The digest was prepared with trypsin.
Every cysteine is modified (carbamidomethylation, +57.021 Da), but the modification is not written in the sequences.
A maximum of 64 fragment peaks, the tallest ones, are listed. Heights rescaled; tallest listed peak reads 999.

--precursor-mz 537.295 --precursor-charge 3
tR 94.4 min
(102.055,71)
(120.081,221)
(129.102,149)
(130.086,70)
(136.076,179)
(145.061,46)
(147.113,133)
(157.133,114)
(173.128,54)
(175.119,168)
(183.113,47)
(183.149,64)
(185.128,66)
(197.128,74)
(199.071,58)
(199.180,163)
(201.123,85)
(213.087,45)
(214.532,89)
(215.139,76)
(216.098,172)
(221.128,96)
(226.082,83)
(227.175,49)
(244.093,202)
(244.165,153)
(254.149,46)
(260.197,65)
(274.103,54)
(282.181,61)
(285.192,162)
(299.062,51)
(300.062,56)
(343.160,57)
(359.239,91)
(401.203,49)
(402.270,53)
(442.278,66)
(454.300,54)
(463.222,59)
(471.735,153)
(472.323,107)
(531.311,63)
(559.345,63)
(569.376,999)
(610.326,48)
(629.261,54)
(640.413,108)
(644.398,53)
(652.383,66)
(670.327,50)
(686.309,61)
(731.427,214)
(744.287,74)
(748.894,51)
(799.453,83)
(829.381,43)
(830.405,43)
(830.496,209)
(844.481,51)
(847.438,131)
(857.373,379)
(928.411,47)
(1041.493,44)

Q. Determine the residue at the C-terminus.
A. Arginine, written R.

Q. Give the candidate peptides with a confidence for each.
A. IDGREN[Deamidated]GNLAPLAIR, 90%

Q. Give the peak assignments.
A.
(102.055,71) imm(E)
(120.081,221) ?
(129.102,149) ?
(130.086,70) ?
(136.076,179) ?
(145.061,46) ?
(147.113,133) ?
(157.133,114) ?
(173.128,54) ?
(175.119,168) y1
(183.113,47) ?
(183.149,64) ?
(185.128,66) ?
(197.128,74) ?
(199.071,58) ?
(199.180,163) ?
(201.123,85) a2
(213.087,45) ?
(214.532,89) ?
(215.139,76) ?
(216.098,172) ?
(221.128,96) ?
(226.082,83) ?
(227.175,49) ?
(244.093,202) ?
(244.165,153) ?
(254.149,46) ?
(260.197,65) ?
(274.103,54) ?
(282.181,61) internal LAP
(285.192,162) y5^2+
(299.062,51) ?
(300.062,56) ?
(343.160,57) ?
(359.239,91) y3
(401.203,49) ?
(402.270,53) ?
(442.278,66) ?
(454.300,54) ?
(463.222,59) ?
(471.735,153) ?
(472.323,107) y4
(531.311,63) ?
(559.345,63) ?
(569.376,999) y5
(610.326,48) ?
(629.261,54) ?
(640.413,108) y6
(644.398,53) ?
(652.383,66) ?
(670.327,50) ?
(686.309,61) b6
(731.427,214) ?
(744.287,74) ?
(748.894,51) y14^2+
(799.453,83) ?
(829.381,43) a8
(830.405,43) ?
(830.496,209) ?
(844.481,51) ?
(847.438,131) ?
(857.373,379) b8
(928.411,47) ?
(1041.493,44) b10

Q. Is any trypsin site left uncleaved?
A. 1 in total, after R4.

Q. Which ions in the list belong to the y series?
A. y1, y3, y4, y5, y6 and y14.

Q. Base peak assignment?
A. At m/z 569.376: y5, corresponding to the last 5 residues (PLAIR), charge 1+.

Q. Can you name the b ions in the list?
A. b6, b8 and b10.